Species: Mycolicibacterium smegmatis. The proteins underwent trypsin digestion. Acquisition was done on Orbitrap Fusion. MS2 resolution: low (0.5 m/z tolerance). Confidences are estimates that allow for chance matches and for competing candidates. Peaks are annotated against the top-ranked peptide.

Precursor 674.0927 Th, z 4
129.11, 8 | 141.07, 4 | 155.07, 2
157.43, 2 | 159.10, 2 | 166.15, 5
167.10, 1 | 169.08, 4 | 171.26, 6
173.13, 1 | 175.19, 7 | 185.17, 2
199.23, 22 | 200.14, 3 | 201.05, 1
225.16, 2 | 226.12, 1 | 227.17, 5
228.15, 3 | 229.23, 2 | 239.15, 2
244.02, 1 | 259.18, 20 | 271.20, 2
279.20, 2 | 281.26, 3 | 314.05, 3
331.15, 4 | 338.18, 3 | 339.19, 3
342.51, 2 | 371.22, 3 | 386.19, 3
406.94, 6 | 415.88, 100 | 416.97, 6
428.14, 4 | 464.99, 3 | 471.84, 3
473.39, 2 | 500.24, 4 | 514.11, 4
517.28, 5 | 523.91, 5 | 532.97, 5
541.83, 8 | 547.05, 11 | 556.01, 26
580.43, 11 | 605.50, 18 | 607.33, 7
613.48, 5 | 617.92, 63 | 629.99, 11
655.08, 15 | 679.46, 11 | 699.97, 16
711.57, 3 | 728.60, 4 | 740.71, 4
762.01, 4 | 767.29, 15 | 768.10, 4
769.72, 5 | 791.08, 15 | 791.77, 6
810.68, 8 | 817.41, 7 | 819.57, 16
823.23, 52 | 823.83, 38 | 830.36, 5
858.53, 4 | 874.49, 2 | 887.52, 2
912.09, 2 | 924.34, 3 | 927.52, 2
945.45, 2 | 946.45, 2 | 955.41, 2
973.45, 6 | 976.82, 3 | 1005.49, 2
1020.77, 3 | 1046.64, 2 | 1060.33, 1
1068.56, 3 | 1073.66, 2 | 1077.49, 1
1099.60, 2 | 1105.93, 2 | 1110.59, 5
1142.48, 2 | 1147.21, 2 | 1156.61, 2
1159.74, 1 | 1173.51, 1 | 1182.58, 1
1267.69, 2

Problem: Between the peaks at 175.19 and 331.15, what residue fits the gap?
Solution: The spacing comes out at 155.96. That corresponds to arginine (R), residue mass 156.10.

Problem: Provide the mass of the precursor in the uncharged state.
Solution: 2692.342 Da, obtained as 4 × (m/z − 1.00728).

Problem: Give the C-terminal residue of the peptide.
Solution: The residue is arginine (R).

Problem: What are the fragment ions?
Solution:
175.19: y1+
331.15: y2+
517.28: y4+
259.18: y4++
830.36: y7+
415.88: y7++
580.43: y10++
629.99: y11++
679.46: y12++
699.97: y18+++
767.29: y20+++
791.08: y21+++
823.23: y22+++
227.17: b2+
500.24: y4-NH3+
927.52: y8-H2O+
199.23: a2+

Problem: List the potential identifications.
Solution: {"LLPASDERSETHVVITDPTDGERR": "very strong"}

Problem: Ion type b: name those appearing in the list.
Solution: b2.

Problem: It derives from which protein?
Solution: Phosphoenolpyruvate transferase (fbiA, A0QTG2), residues 138 to 161.

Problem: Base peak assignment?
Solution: That's y7++ at m/z 415.88, in other words the last 7 residues (PTDGERR), charge 2+.

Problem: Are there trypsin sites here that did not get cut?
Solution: 2 (after R8 and R23).